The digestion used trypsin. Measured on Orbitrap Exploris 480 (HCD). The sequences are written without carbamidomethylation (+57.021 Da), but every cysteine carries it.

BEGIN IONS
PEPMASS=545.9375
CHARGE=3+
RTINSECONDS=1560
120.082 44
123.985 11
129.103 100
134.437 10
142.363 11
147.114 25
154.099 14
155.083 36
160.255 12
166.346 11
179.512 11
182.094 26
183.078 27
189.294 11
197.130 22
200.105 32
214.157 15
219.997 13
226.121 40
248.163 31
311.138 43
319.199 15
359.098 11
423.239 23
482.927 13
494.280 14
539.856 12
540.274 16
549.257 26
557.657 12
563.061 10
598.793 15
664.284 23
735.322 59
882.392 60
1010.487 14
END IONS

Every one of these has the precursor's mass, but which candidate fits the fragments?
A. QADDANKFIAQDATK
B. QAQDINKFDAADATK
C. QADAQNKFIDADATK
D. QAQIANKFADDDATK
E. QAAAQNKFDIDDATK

The answer is D.

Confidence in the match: secure
What each peak is: 120.082 [imm(F)]; 129.103 [y1-H2O+]; 147.114 [y1+]; 182.094 [b2-H2O+]; 183.078 [b2-NH3+]; 200.105 [b2+]; 248.163 [y2+]; 311.138 [b3-NH3+]; 319.199 [y3+]; 423.239 [b4-H2O+]; 494.280 [b5-H2O+]; 549.257 [y5+]; 664.284 [y6+]; 735.322 [y7+]; 882.392 [y8+]; 1010.487 [y9+]